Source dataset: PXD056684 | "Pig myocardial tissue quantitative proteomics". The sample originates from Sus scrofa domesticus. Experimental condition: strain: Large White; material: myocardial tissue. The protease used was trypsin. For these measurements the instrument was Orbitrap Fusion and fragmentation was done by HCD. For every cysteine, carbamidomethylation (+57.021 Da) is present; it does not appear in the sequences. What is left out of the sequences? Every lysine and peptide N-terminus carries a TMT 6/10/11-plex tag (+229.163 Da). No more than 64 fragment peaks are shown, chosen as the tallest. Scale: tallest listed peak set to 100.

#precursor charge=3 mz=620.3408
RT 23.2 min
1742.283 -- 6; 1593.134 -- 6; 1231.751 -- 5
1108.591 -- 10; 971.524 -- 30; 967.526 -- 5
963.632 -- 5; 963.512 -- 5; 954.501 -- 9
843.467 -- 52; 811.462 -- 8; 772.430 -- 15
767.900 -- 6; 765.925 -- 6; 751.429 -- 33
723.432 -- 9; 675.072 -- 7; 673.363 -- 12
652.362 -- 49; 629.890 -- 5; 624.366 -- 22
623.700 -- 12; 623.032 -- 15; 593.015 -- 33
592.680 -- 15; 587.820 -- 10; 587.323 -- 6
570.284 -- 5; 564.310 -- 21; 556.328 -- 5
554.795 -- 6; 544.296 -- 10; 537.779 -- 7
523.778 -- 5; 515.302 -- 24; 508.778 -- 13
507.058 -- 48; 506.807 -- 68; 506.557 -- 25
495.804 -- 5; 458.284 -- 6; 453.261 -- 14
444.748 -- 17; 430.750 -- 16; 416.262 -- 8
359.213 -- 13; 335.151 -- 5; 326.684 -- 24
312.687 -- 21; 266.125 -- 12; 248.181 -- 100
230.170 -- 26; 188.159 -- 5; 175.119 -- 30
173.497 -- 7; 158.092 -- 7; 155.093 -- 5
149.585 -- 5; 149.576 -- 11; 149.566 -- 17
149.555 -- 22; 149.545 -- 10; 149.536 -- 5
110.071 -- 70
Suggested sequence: EVGHVHQAVQEAAVR 0.99
Calculated mass: 1858.0012 Da
Share of listed intensity explained: 47%
Backbone bonds with an ion: 11 of 14
Residues whose order the peaks leave open: Q10-E11, A12-V14
Ion assignments: 110.071 is imm. H; 158.092 is y(1)-NH3; 175.119 is y(1); 230.170 is whole tag; 266.125 is int. HQ; 326.684 is b(4)++; 359.213 is b(1); 416.262 is y(4); 444.748 is b(6)++; 458.284 is b(2); 508.778 is b(7)++; 515.302 is b(3); 544.296 is b(8)++; 554.795 is y(10)++; 624.366 is a(4); 652.362 is b(4); 673.363 is y(6); 723.432 is a(5); 751.429 is b(5); 772.430 is y(7); 843.467 is y(8); 954.501 is y(9)-NH3; 971.524 is y(9); 1108.591 is y(10)